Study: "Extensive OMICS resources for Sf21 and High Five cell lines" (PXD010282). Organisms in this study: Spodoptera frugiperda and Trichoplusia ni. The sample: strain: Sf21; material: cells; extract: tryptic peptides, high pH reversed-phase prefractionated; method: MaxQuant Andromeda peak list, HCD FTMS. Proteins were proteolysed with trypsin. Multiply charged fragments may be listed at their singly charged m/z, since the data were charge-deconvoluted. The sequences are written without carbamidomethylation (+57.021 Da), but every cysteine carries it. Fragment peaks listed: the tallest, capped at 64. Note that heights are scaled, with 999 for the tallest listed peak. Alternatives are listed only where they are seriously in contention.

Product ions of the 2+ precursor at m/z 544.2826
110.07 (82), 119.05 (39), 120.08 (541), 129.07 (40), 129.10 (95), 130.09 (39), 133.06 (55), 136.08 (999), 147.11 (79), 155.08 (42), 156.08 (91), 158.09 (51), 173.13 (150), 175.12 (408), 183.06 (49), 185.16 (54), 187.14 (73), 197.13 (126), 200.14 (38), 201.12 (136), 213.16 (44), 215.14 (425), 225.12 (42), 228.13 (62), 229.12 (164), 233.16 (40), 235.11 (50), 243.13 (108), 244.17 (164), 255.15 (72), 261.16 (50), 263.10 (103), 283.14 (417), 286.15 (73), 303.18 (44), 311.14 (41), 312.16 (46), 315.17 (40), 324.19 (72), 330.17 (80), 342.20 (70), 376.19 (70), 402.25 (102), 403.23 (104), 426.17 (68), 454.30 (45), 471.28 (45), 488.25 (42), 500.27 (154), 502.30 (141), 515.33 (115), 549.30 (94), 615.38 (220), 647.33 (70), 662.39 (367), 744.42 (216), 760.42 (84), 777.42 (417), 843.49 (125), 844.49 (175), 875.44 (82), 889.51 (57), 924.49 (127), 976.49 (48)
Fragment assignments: 120.08 [immonium F]; 136.08 [immonium Y]; 158.09 [y1-NH3]; 175.12 [y1]; 185.16 [internal IV-CO]; 200.14 [internal VQ-CO]; 213.16 [internal IV]; 228.13 [internal VQ]; 233.16 [internal FI-CO]; 235.11 [internal FD-CO]; 261.16 [internal FI]; 263.10 [internal FD]; 283.14 [a2]; 286.15 [y2-NH3]; 303.18 [y2]; 311.14 [b2]; 376.19 [internal DFI]; 402.25 [y3]; 426.17 [b3]; 515.33 [y4]; 662.39 [y5]; 777.42 [y6]; 924.49 [y7]
Shortlist:
* YFDFIVQR: 99%
Modifications: none | Chemical formula: C53H74N12O13 | Mass error: +0.8 ppm | Explained intensity: 51% | Backbone bonds with an ion: 7 of 7 | Measured neutral mass: 1086.551 Da | Order not shown by the fragments: none